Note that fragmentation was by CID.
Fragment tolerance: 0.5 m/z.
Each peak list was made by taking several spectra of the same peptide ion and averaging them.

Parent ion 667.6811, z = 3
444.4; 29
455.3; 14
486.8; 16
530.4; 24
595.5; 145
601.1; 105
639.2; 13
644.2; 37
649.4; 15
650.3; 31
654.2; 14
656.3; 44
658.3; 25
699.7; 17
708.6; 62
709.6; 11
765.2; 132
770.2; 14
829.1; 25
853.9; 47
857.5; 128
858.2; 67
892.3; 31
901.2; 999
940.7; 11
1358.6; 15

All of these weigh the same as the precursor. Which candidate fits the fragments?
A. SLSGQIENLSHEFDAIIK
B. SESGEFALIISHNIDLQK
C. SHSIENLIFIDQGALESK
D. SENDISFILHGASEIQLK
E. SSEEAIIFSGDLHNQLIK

SLSGQIENLSHEFDAIIK, option A. Matched fragment ions of the b and y series: 9 for A, 1 for B, 1 for C, 0 for D and 0 for E.

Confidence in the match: firm, 99%
Fragment annotation:
- 444.4: y4
- 530.4: y9++
- 601.1: y16+++
- 644.2: y11++
- 708.6: y12++
- 765.2: y13++
- 829.1: y14++
- 857.5: y15++
- 901.2: y16++